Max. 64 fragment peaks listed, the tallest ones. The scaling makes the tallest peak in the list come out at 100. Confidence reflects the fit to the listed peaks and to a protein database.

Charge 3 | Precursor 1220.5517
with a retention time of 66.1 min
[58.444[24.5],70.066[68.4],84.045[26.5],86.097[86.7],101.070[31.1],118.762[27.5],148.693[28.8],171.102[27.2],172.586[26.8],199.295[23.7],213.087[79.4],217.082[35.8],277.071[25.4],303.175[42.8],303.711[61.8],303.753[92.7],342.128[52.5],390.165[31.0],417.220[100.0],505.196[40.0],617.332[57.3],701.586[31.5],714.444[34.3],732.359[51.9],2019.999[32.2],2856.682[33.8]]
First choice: EEDGQTTEPYESIQIDTPDEYSSTVIDSLNQR (prob. 0.60); or other (prob. 0.40)
Marked peaks: 417.220 y3, 86.097 immonium L/I, 70.066 immonium P, 617.332 y5, 342.128 PDE internal, 732.359 y6, 303.175 y2, 505.196 PDEY internal, 101.070 immonium Q, 390.165 EPY internal, 84.045 immonium E-H2O

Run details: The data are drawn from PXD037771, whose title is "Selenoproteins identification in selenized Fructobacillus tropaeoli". Taxon: Fructobacillus tropaeoli. Sample conditions: strain: CRL 2034; material: cell-free extract; medium: MRSf; time: 24 h growth; extract: size-exclusion chromatography selenium peak fraction, trypsin digest. The protease here was trypsin. Mass spectrometer: Q Exactive HF. Fragmentation method: HCD.